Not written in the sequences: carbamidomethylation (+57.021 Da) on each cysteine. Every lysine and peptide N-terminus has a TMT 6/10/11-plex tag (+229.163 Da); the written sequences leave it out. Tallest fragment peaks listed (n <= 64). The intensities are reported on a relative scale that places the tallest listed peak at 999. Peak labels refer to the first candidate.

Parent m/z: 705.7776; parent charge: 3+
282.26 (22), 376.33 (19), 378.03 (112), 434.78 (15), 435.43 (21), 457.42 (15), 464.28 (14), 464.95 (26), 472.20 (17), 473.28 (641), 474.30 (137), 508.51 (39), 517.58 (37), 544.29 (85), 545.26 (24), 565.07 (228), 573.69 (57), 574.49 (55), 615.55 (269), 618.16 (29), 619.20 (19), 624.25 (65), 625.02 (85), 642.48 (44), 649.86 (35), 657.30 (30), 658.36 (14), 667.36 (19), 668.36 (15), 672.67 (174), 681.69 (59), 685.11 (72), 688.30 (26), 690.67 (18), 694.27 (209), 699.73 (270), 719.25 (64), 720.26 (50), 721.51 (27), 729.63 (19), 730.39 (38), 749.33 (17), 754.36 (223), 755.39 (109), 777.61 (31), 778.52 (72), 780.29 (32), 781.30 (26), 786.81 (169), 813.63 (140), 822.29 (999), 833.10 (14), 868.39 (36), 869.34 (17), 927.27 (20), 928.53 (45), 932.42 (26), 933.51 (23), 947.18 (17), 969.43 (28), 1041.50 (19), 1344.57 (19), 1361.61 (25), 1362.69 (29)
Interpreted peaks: 473.28 y2, 544.29 y3, 657.30 y4, 754.36 y5, 378.03 y5(2+), 868.39 y6, 969.43 y7, 932.42 b6, 624.25 b9(2+), 1361.61 b10, 786.81 b12(2+), 822.29 b13(2+), 565.07 b8-H2O(2+), 615.55 b9-H2O(2+), 672.67 b10-H2O(2+), 777.61 b12-H2O(2+), 474.30 y2 isotope, 545.26 y3 isotope, 658.36 y4 isotope, 755.39 y5 isotope, 869.34 y6 isotope
Top hit: VILYTITLTNPLAPK
Estimated confidence: confident
Source protein: Protein Aster-B (Gramd1b, Q80TI0)
Position in protein: 427-441
Species: Mus musculus

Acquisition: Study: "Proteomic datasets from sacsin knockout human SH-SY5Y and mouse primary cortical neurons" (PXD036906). Species sampled: Mus musculus. Proteins were cut into peptides with trypsin. Dissociation method: CID. The fragment scans are low resolution (about ±0.5 m/z).